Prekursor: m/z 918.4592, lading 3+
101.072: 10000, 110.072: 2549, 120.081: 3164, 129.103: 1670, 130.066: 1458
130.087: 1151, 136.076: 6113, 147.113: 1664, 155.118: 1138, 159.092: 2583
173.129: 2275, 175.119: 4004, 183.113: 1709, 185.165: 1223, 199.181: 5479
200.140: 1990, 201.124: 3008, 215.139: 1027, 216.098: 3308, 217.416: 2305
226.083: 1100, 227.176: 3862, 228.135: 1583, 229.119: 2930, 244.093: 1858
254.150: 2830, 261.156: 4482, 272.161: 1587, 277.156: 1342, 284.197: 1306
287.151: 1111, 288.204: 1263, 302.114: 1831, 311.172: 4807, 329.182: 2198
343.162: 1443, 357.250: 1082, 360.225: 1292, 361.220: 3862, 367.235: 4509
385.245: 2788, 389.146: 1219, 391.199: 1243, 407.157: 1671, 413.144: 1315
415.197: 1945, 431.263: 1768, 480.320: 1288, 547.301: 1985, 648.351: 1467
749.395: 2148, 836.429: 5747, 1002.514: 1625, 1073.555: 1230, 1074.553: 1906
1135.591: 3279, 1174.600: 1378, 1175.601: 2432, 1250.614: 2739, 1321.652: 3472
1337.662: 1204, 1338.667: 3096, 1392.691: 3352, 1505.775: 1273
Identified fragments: y1 +R (175.12), y3 +SV (361.22), y4 +W (547.30), y5 +T (648.35), y6 +T (749.40), y7 +S (836.43), y9 +GK[+114.0429] (1135.59), y10 +D (1250.61), y11 +A (1321.65), y12 +A (1392.69), y13 +L (1505.78), b2 +LS (201.12), b3 +Q (329.18), b2-H2O (183.11), b3-H2O (311.17), a2 (173.13), int(ADG) (244.09), int(VEN) (343.16), int(ENY-H2O) (389.15), int(NYL) (391.20), int(ENY) (407.16), int(WDL) (415.20), imm Q (101.07), imm Y (136.08), imm W (159.09)
Shortlist: {"LSQWDLVENYLAADGK[+114.0429]STTWSVR": "99%"}
Elemental formula: C122H185N33O40; Calculated mass: 2752.3457 Da; Precursor error: +3.7 ppm; Cleavages seen: 13 of 22; From protein: Serine/threonine-protein kinase ATR (ATR, Q13535); Position in protein: 1781-1803

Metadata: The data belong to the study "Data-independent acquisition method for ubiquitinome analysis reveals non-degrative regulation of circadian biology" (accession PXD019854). Derived from Homo sapiens. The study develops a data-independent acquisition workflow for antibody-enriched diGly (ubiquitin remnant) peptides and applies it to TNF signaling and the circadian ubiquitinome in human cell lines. Conditions of this sample: strain: U2OS; material: cells; treatment: MG132 (proteasome inhibitor); dose: 10 µM; time: 4 h; medium: DMEM with 10% fetal bovine serum; extract: diGly (K-ε-GG) antibody enrichment; fraction: pool P1. Proteolysis: trypsin. The fragmentation method was HCD, and the measurements were made on Q Exactive.